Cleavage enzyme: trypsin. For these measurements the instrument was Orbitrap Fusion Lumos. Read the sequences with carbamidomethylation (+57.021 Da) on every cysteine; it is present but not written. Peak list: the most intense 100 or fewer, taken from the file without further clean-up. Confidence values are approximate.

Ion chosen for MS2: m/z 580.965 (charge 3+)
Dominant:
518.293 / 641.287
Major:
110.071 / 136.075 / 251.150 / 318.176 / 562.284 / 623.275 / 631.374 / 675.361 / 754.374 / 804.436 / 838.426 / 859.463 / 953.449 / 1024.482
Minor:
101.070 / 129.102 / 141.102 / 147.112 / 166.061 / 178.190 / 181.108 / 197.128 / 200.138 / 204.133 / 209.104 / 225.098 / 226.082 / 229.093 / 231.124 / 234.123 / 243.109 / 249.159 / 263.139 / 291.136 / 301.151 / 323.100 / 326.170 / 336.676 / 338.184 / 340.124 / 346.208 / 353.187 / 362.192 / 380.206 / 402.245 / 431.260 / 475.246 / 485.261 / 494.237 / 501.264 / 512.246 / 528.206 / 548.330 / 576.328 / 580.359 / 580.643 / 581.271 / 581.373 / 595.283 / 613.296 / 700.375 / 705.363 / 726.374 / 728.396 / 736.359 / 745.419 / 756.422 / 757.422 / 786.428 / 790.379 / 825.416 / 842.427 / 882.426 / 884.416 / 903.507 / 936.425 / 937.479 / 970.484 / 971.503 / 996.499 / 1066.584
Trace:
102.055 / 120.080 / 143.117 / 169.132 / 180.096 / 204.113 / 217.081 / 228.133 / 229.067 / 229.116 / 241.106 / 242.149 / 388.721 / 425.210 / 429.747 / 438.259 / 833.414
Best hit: IHSSSEIQNNISLNGK (confident, 99%)
Mods: none; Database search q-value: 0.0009; Residues whose order the peaks leave open: I1-H2
Assignments: 101.070 is immonium Q | 102.055 is immonium E | 110.071 is immonium H | 129.102 is y1-18 | 147.112 is y1 | 200.138 is int(NI-28) | 204.133 is y2 | 217.081 is int(SE) | 225.098 is int(HS) | 228.133 is int(NI) | 229.093 is int(NN) | 242.149 is int(IQ) | 243.109 is int(QN) | 251.150 is b2 | 301.151 is y3-17 | 318.176 is y3 | 338.184 is b3 | 425.210 is b4 | 431.260 is y4 | 485.261 is y9-18^2 | 494.237 is b5-18 | 501.264 is y5-17 | 512.246 is b5 | 518.293 is y5 | 613.296 is a6 | 623.275 is b6-18 | 631.374 is y6 | 641.287 is b6 | 726.374 is a7 | 728.396 is y7-17 | 736.359 is b7-18 | 745.419 is y7 | 754.374 is b7 | 842.427 is y8-17 | 859.463 is y8 | 882.426 is b8 | 970.484 is y9-17